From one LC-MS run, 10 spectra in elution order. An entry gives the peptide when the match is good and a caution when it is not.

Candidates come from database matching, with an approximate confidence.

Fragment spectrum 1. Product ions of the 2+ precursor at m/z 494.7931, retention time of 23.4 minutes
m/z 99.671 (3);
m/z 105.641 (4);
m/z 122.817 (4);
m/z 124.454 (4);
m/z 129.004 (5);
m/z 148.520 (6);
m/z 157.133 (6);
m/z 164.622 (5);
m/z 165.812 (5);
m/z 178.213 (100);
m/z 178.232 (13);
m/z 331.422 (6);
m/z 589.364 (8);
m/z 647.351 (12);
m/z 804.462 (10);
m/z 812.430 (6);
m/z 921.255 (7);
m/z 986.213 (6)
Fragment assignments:
- 589.364: y5
- 804.462: y7
- 157.133: a2
Peptide: AINTSIKNK
Estimated confidence: 90%
Source protein: Transient receptor potential cation channel subfamily M member 8 (TRPM8, Q7Z2W7); Measured neutral mass: 987.572 Da

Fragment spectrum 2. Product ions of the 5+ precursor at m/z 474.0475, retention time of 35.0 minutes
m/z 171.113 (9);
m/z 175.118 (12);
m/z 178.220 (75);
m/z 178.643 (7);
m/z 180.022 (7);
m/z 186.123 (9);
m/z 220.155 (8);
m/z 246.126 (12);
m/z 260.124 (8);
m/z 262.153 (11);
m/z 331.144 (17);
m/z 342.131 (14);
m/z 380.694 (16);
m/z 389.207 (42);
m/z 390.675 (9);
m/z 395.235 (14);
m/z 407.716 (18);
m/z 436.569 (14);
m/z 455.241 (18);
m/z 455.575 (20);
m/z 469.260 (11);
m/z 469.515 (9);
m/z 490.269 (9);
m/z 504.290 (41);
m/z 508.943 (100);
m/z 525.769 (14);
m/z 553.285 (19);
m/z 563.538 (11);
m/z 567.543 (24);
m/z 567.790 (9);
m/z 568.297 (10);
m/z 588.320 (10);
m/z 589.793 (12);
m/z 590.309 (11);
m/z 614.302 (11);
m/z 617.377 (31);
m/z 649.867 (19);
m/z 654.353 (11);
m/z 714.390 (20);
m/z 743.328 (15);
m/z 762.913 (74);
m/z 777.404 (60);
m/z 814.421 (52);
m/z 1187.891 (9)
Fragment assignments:
- 175.118: y1
- 588.320: y4
- 814.421: y6
- 407.716: y6^2+
- 395.235: y9^3+
- 649.867: y10^2+
- 714.390: y11^2+
- 762.913: y12^2+
- 508.943: y12^3+
- 342.131: internal PED
Peptide: VGKNEQGEPEDLKKPEGK(gg)NR
Estimated confidence: 90%
Source protein: E3 ubiquitin-protein ligase RNF213 (RNF213, Q63HN8); Measured neutral mass: 2365.201 Da

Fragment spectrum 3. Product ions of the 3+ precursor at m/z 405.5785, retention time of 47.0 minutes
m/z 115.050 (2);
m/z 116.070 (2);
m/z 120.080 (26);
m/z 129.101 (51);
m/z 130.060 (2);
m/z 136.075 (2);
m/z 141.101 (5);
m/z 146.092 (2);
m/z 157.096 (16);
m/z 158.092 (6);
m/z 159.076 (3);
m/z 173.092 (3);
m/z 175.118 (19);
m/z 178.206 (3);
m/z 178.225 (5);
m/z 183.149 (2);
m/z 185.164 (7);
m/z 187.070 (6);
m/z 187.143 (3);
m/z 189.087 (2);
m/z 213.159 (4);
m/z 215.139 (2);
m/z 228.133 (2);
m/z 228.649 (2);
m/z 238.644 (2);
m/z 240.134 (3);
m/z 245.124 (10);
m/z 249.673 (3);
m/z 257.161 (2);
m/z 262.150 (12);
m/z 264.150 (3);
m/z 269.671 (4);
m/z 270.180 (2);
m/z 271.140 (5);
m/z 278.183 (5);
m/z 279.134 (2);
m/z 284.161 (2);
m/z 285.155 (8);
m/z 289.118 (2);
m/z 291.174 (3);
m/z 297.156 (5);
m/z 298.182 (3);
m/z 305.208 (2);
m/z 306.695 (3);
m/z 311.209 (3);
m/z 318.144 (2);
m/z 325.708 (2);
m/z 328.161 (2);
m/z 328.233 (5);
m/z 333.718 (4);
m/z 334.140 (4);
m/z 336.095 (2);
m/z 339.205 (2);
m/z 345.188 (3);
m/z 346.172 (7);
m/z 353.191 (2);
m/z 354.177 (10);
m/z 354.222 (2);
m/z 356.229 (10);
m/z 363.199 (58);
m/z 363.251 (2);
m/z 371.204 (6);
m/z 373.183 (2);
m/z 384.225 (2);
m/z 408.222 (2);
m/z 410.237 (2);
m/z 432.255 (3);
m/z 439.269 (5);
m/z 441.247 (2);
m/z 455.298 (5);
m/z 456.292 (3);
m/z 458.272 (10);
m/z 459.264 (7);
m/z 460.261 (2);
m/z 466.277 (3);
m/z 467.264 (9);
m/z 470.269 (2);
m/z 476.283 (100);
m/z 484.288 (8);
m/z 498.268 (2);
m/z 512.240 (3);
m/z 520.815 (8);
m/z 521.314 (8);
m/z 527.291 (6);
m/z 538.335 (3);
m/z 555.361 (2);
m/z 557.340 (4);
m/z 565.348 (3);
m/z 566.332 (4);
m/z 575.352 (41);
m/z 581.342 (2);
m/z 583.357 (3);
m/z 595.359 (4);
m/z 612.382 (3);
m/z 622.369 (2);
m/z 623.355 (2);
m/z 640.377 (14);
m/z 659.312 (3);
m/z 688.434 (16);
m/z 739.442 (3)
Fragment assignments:
- 175.118: y1
- 262.150: y2
- 363.199: y3
- 476.283: y4
- 238.644: y4^2+
- 575.352: y5
- 688.434: y6
- 157.096: b2
- 285.155: b3
- 527.291: b4
- 264.150: b4^2+
- 640.377: b5
- 739.442: b6
- 520.815: b9^2+
- 158.092: y1-NH3
- 245.124: y2-NH3
- 345.188: y3-H2O
- 346.172: y3-NH3
- 458.272: y4-H2O
- 557.340: y5-H2O
- 622.369: b5-H2O
- 623.355: b5-NH3
- 129.101: a2
- 257.161: a3
- 612.382: a5
- 185.164: internal LV-CO
- 187.143: internal LT-CO
- 189.087: internal TS
- 213.159: internal LV
- 215.139: internal LT
- 228.133: internal VQ
- 328.233: internal K(gg)L-CO
- 356.229: internal K(gg)L
- 371.204: internal QK(gg)
- 455.298: internal K(gg)LV
- 470.269: internal VQK(gg)
- 484.288: internal QK(gg)L
- 583.357: internal VQK(gg)L
- 521.314: b9^2+ isotope
Peptide: GVQK(gg)LVLTSR
Estimated confidence: 99%
Source protein: Fatty acid synthase (FASN, P49327); Measured neutral mass: 1213.714 Da

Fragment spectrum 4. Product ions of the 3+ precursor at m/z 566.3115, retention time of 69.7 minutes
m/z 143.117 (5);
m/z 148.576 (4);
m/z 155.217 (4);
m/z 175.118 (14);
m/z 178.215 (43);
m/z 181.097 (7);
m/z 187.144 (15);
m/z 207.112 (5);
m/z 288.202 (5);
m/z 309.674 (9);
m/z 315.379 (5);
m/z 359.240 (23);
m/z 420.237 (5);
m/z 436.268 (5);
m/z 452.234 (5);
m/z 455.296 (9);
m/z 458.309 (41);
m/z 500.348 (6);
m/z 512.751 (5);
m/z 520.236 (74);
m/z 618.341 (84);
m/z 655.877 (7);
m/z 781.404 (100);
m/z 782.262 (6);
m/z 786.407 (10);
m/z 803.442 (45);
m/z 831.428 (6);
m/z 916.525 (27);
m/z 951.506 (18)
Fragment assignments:
- 175.118: y1
- 288.202: y2
- 359.240: y3
- 458.309: y4
- 618.341: y5
- 309.674: y5^2+
- 781.404: y6
- 951.506: y8
- 455.296: b3
- 803.442: b6
- 916.525: b7
- 786.407: b6-NH3
Peptide: LK(gg)VYQGLYC(cam)VAIR
Estimated confidence: 99%
Source protein: 26S proteasome non-ATPase regulatory subunit 6 (PSMD6, Q15008); Measured neutral mass: 1695.913 Da

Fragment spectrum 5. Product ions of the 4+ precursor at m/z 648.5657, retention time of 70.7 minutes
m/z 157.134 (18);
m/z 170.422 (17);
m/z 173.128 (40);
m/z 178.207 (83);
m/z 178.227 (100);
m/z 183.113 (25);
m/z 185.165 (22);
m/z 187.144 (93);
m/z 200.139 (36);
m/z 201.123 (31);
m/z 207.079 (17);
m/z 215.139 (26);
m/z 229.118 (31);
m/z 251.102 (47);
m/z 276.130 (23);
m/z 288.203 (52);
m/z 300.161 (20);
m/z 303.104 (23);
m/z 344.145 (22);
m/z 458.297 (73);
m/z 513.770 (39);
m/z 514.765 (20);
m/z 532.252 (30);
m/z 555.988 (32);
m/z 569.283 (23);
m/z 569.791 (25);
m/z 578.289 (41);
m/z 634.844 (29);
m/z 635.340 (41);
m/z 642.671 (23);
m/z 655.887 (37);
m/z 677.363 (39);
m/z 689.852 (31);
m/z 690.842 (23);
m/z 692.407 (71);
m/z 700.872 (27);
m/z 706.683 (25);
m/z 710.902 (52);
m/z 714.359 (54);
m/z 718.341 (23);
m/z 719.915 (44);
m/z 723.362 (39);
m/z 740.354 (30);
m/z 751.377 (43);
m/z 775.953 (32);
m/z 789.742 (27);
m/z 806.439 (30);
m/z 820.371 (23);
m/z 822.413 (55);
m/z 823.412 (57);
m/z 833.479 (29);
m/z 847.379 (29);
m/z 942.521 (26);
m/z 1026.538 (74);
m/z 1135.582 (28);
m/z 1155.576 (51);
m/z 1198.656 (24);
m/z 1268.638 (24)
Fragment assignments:
- 458.297: y4
- 692.407: y6
- 1026.538: y9
- 513.770: y9^2+
- 1155.576: y10
- 578.289: y10^2+
- 634.844: y11^2+
- 229.118: b2
- 344.145: b3
- 569.283: y10-H2O^2+
- 689.852: y12-H2O^2+
- 201.123: a2
- 635.340: y11^2+ isotope
Peptide: IDDFK(gg)AEDFQIEGYNPHPTIK
Estimated confidence: 90%
Source protein: Thymidylate synthase (TYMS, P04818); Measured neutral mass: 2590.234 Da

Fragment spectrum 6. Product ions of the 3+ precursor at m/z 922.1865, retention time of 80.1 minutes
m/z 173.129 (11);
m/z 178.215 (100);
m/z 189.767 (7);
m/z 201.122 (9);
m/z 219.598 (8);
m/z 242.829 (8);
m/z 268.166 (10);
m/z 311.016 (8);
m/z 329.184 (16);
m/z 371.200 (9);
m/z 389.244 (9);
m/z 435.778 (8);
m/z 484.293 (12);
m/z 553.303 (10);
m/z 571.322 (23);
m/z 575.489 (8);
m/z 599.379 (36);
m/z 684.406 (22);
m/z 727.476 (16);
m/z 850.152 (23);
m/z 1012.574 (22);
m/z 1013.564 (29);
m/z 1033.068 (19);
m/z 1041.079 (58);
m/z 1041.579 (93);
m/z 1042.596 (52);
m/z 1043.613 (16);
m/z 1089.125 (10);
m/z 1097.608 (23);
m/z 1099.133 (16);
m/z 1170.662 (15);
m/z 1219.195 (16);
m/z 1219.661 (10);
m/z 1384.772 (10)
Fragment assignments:
- 389.244: y3
- 599.379: y5
- 727.476: y6
- 1042.596: y9
- 1170.662: y10
- 1012.574: y18^2+
- 1041.079: y19^2+
- 1097.608: y20^2+
- 201.122: b2
- 329.184: b3
- 571.322: b4
- 684.406: b5
- 1089.125: y20-NH3^2+
- 553.303: b4-H2O
- 173.129: a2
- 268.166: internal IGP
- 484.293: internal LQK(gg)
- 1041.579: y19^2+ isotope
Peptide: SLQK(gg)IGPILDNSTLQSEVKPILEK
Estimated confidence: 90%
Source protein: Serine/threonine-protein phosphatase 2A 65 kDa regulatory subunit A alpha isoform (PPP2R1A, P30153); Measured neutral mass: 2763.538 Da

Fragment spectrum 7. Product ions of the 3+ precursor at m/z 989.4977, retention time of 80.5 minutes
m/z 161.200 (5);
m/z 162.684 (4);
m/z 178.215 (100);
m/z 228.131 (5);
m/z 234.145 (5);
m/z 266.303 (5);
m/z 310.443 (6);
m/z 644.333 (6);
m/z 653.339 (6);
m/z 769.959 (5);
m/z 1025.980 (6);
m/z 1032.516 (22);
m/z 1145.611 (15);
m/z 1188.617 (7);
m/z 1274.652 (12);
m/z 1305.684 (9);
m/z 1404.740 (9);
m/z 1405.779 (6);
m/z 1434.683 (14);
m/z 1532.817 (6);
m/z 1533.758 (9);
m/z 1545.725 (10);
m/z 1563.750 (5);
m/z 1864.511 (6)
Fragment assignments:
- 234.145: y2
- 1032.516: y9
- 1145.611: y10
- 1274.652: y11
- 1434.683: y12
- 1305.684: b11
- 653.339: b11^2+
- 1404.740: b12
- 1532.817: b13
- 1545.725: y13-NH3
- 1188.617: b10-H2O
- 644.333: b11-H2O^2+
Peptide: EVVK(gg)HPSVESVVQC(cam)EIDEDVIQVSK
Estimated confidence: 90%
Source protein: Spermidine synthase (SRM, P19623); Measured neutral mass: 2965.471 Da

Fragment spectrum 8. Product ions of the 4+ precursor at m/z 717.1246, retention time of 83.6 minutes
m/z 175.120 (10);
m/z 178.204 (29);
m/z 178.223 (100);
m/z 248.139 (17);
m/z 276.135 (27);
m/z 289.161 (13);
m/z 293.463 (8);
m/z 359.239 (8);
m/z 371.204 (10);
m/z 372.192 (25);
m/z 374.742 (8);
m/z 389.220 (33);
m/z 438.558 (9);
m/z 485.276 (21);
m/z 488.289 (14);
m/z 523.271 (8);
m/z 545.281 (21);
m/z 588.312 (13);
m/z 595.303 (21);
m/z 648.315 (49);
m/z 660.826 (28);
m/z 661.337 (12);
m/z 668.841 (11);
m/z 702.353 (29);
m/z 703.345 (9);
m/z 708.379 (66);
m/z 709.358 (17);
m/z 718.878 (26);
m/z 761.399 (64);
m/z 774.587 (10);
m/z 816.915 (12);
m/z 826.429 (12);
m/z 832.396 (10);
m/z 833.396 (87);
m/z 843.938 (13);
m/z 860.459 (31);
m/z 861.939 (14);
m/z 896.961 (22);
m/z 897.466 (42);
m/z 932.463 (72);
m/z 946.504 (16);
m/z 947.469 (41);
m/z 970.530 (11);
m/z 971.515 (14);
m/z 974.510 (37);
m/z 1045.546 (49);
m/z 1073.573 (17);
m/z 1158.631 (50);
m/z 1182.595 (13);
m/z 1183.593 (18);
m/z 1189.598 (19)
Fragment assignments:
- 175.120: y1
- 359.239: y3
- 488.289: y4
- 648.315: y5
- 761.399: y6
- 860.459: y7
- 974.510: y8
- 1073.573: y9
- 485.276: b3
- 970.530: b7
- 1182.595: b9
- 668.841: b11^2+
- 896.961: b16^2+
- 946.504: b17^2+
- 702.353: b19^3+
- 1189.598: b21^2+
- 372.192: y6-H2O^2+
- 709.358: b12-H2O^2+
- 816.915: b14-H2O^2+
- 897.466: b16^2+ isotope
- 1183.593: b9 isotope
Peptide: LK(gg)EKLEDPDPGVQSAAVNVIC(cam)ELAR
Estimated confidence: 65%
Not ruled out: LKEK(gg)LEDPDPGVQSAAVNVIC(cam)ELAR (confidence 35%)
Source protein: AP-3 complex subunit delta-1 (AP3D1, O14617); Measured neutral mass: 2864.469 Da

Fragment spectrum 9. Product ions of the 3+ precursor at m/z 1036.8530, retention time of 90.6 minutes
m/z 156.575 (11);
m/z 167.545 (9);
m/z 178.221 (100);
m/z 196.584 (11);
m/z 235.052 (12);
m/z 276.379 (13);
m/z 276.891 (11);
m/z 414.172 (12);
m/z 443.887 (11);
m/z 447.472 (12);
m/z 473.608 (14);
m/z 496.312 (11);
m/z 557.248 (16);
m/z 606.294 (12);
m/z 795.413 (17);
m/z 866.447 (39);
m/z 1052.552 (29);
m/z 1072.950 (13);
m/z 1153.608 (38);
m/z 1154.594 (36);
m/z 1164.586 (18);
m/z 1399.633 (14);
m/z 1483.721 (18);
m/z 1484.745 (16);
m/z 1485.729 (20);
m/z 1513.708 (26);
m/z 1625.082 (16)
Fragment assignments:
- 795.413: y6
- 866.447: y7
- 1052.552: y9
- 1153.608: y10
- 1483.721: y13
- 557.248: b5
- 1399.633: b12
Peptide: ADQELLLYSHDNIIC(cam)GITSVAFSK(gg)SGR
Estimated confidence: 90%
Source protein: Guanine nucleotide-binding protein subunit beta-4 (GNB4, Q9HAV0); Measured neutral mass: 3107.537 Da

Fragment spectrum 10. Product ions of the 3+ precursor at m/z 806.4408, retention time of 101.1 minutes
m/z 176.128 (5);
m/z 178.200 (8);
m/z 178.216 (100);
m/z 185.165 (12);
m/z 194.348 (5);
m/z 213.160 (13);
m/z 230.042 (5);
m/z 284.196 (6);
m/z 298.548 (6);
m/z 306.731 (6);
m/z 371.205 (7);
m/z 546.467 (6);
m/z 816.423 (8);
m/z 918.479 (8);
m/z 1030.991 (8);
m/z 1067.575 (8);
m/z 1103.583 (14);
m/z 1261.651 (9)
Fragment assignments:
- 371.205: y3
- 918.479: y8
- 1261.651: y10
- 816.423: y13^2+
- 1067.575: y17^2+
- 213.160: b2
- 284.196: b3
- 185.165: a2
Peptide: VLALELFEQITK(gg)GVDYIHSK
Estimated confidence: 90%
Source protein: Interferon-induced, double-stranded RNA-activated protein kinase (EIF2AK2, P19525); Measured neutral mass: 2416.301 Da

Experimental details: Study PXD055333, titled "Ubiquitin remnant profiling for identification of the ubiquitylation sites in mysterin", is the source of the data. Source organism: Homo sapiens. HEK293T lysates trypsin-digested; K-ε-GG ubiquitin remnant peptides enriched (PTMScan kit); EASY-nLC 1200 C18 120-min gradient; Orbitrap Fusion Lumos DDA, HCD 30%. Sample conditions: strain: HEK293T; material: cells; genotype: mysterin wild type overexpression; extract: K-ε-GG ubiquitin remnant peptide enrichment. Enzymatic digestion was performed using trypsin. The fragmentation method was HCD, and the measurements were made on Orbitrap Fusion Lumos.